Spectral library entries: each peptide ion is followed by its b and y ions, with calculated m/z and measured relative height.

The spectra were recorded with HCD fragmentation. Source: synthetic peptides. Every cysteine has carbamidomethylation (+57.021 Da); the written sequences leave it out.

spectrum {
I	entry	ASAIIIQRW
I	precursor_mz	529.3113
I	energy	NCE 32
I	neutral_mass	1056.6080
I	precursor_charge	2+
159.076[7.0] <b2>
205.097[3.0] <y1>
230.114[14.0] <b3>
343.198[19.0] <b4>
358.216[2.0] <y5++>
361.198[6.0] <y2>
456.282[5.0] <b5>
489.257[22.0] <y3>
602.341[68.0] <y4>
715.425[100.0] <y5>
828.509[25.0] <y6>
853.525[2.0] <b8>
899.546[14.0] <y7>
986.578[3.0] <y8>
}

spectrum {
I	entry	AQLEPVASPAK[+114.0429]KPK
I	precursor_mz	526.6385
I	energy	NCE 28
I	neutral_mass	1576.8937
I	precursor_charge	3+
147.113[2.0] <y1>
200.103[39.0] <b2>
313.187[8.0] <b3>
391.748[4.0] <y6++>
435.264[2.0] <y7++>
442.230[8.0] <b4>
470.782[7.0] <y8++>
520.317[2.0] <y9++>
568.843[100.0] <y10++>
603.828[3.0] <b11++>
614.398[1.0] <y4>
633.364[29.0] <y11++>
667.875[6.0] <b12++>
685.436[1.0] <y5>
689.906[86.0] <y12++>
782.488[13.0] <y6>
869.520[6.0] <y7>
940.557[7.0] <y8>
1039.626[1.0] <y9>
1136.679[3.0] <y10>
}

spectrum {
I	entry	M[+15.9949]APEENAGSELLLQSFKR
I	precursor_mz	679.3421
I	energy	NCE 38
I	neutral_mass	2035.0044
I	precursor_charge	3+
175.119[72.0] <y1>
219.080[35.0] <b2>
269.161[2.0] <y4++>
303.214[11.0] <y2>
316.133[3.0] <b3>
333.190[3.0] <y5++>
389.732[5.0] <y6++>
445.175[2.0] <b4>
446.274[3.0] <y7++>
450.282[15.0] <y3>
502.816[2.0] <y8++>
537.314[59.0] <y4>
610.854[2.0] <y10++>
639.364[4.0] <y11++>
665.373[75.0] <y5>
674.883[3.0] <y12++>
688.261[2.0] <b6>
731.904[3.0] <y13++>
759.298[3.0] <b7>
778.457[100.0] <y6>
816.319[3.0] <b8>
891.541[59.0] <y7>
1004.625[30.0] <y8>
1133.668[15.0] <y9>
1220.700[13.0] <y10>
1277.721[37.0] <y11>
1348.758[15.0] <y12>
1462.801[9.0] <y13>
1591.844[5.0] <y14>
1720.886[2.0] <y15>
}

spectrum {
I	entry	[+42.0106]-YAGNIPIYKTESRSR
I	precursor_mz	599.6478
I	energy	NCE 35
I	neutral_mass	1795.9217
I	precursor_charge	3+
175.119[7.0] <y1>
253.146[3.0] <y4++>
262.151[2.0] <y2>
277.118[14.0] <b2>
334.140[6.0] <b3>
368.191[2.0] <y6++>
432.238[2.0] <y7++>
448.183[3.0] <b4>
505.284[4.0] <y4>
513.770[8.0] <y8++>
561.267[2.0] <b5>
570.312[5.0] <y9++>
618.838[100.0] <y10++>
634.327[2.0] <y5>
675.380[13.0] <y11++>
732.402[11.0] <y12++>
735.374[4.0] <y6>
760.913[36.0] <y13++>
796.431[42.0] <y14++>
863.469[3.0] <y7>
1026.533[3.0] <y8>
1062.562[2.0] <b9>
1236.670[5.0] <y10>
}

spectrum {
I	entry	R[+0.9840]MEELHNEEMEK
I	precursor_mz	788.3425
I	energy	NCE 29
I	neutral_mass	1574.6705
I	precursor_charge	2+
147.113[15.0] <y1>
276.155[9.0] <y2>
289.133[3.0] <b2>
407.196[11.0] <y3>
418.175[3.0] <b3>
458.695[8.0] <y7++>
536.238[5.0] <y4>
579.758[7.0] <y9++>
644.280[15.0] <y10++>
665.281[5.0] <y5>
709.800[100.0] <y11++>
779.324[24.0] <y6>
916.383[41.0] <y7>
1029.467[16.0] <y8>
1158.510[15.0] <y9>
1287.552[20.0] <y10>
1418.593[9.0] <y11>
}

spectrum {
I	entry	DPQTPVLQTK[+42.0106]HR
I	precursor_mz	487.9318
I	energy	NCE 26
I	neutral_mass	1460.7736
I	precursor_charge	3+
175.119[5.0] <y1>
213.087[12.0] <b2>
292.169[4.0] <y4++>
312.178[8.0] <y2>
341.146[8.0] <b3>
356.198[5.0] <y5++>
412.741[12.0] <y6++>
442.193[12.0] <b4>
462.275[10.0] <y7++>
510.801[100.0] <y8++>
561.325[66.0] <y9++>
583.331[26.0] <y4>
625.354[17.0] <y10++>
638.314[8.0] <b6>
673.881[3.0] <y11++>
711.390[21.0] <y5>
751.398[3.0] <b7>
824.474[15.0] <y6>
923.542[2.0] <y7>
1020.595[6.0] <y8>
}

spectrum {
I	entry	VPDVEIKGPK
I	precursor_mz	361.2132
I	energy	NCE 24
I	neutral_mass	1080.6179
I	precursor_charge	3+
147.113[2.0] <y1>
244.166[1.0] <y2>
271.687[6.0] <y5++>
301.187[8.0] <y3>
312.155[5.0] <b3>
385.742[4.0] <y7++>
429.282[5.0] <y4>
443.256[11.0] <y8++>
491.782[100.0] <y9++>
540.266[1.0] <b5>
542.366[6.0] <y5>
671.409[11.0] <y6>
770.477[13.0] <y7>
885.504[14.0] <y8>
}

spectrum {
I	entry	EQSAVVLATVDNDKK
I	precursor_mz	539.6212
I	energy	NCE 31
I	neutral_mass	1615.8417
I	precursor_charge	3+
147.113[8.0] <y1>
252.642[1.0] <y4++>
258.108[11.0] <b2>
275.208[28.0] <y2>
359.690[5.0] <y6++>
390.235[4.0] <y3>
410.214[17.0] <y7++>
416.178[3.0] <b4>
445.733[19.0] <y8++>
502.275[37.0] <y9++>
504.278[18.0] <y4>
515.246[12.0] <b5>
551.809[43.0] <y10++>
601.343[28.0] <y11++>
614.314[14.0] <b6>
619.305[43.0] <y5>
636.862[13.0] <y12++>
680.378[30.0] <y13++>
718.373[40.0] <y6>
727.398[3.0] <b7>
798.436[1.0] <b8>
819.421[79.0] <y7>
890.458[100.0] <y8>
1003.542[60.0] <y9>
1102.610[16.0] <y10>
1201.679[2.0] <y11>
}